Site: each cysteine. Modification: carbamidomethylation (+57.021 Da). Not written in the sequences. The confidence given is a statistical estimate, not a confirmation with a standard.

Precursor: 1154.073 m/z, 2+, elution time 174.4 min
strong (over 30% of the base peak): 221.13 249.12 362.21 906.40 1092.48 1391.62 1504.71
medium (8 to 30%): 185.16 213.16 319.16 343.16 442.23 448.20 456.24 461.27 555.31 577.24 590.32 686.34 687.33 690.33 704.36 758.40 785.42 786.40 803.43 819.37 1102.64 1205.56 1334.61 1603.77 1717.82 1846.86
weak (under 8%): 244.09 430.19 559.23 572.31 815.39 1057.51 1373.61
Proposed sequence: TFLVENVIGEIWSELEEGDK (0.99)
Modifications: none
Elemental formula: C104H159N23O36
Bond coverage: 16 of 19
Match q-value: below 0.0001
What each peak is:
- 185.16: int LV-28
- 213.16: int LV
- 221.13: a2
- 244.09: int EN
- 249.12: b2
- 319.16: y3
- 343.16: int VEN
- 362.21: b3
- 430.19: y4-18
- 442.23: int VENV
- 448.20: y4
- 456.24: int LVEN
- 461.27: b4
- 572.31: b5-18
- 577.24: y5
- 590.32: b5
- 686.34: b6-18
- 687.33: b6-17
- 690.33: y6
- 704.36: b6
- 785.42: b7-18
- 786.40: b7-17
- 803.43: b7
- 819.37: y7
- 906.40: y8
- 1092.48: y9
- 1205.56: y10
- 1334.61: y11
- 1373.61: y12-18
- 1391.62: y12
- 1504.71: y13
- 1603.77: y14
- 1717.82: y15
- 1846.86: y16

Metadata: The sample is from Mus musculus. Recorded for this sample: genotype: wild type. Protease for the digest: trypsin. Fragmentation was carried out by HCD, with Q Exactive Plus as the instrument.